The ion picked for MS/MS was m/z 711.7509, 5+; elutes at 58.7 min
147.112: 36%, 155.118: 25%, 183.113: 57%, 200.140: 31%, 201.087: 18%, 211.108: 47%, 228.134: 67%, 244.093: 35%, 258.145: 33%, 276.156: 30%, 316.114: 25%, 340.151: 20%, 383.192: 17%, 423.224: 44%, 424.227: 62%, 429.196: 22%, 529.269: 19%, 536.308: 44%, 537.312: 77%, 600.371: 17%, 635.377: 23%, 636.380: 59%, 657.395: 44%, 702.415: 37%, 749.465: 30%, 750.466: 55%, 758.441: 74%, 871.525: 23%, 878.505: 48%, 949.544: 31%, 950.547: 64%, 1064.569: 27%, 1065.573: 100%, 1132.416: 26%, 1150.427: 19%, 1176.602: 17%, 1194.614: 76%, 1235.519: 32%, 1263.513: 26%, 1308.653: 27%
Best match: VMAMAHEDAIFLHC[+57.0215]LPSFHDTNTTIGADIAKK
Assignment confidence: 60%
Neutral mass: 3553.718 Da
Annotation: 147.112 [y1], 702.415 [y7]

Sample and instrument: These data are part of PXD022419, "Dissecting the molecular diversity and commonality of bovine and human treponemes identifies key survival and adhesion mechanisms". The sample was digested using trypsin. The mass spectrometer was Q Exactive.